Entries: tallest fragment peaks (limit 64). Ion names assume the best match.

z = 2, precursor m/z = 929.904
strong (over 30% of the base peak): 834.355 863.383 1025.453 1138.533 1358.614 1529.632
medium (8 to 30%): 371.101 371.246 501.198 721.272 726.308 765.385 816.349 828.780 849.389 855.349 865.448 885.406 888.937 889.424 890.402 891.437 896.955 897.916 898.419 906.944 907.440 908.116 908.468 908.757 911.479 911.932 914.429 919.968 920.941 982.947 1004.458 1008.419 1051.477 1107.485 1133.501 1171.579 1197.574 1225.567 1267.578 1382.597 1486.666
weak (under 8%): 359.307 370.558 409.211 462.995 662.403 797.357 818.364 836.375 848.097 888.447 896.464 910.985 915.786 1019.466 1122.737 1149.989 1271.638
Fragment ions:
m/z 501.198: b5
m/z 721.272: y6
m/z 726.308: b7
m/z 816.349: y7-H2O
m/z 834.355: y7
m/z 855.349: b8
m/z 1004.458: y9
m/z 1008.419: b10-NH3
m/z 1025.453: b10
m/z 1133.501: y10
m/z 1138.533: b11
m/z 1267.578: b12
m/z 1358.614: y12
m/z 1382.597: b13
m/z 1486.666: y14
m/z 1529.632: b14
Leading candidate: NEEGAPQEGILEDM[+15.9949]PVD
Conf.: firm
PTMs: oxidation on M14 | Calculated mass: 1857.7938 Da | Intensity explained: 46% | Cleavages seen: 9 of 16 | Protein: Alpha-synuclein (SNCA, P37840) | Precursor neutral mass: 1857.793 Da

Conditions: This sample is of Homo sapiens origin. Recorded for this sample: material: cerebral cortex; time: adult. Digest: trypsin. Instrument: LTQ Orbitrap Velos, CID.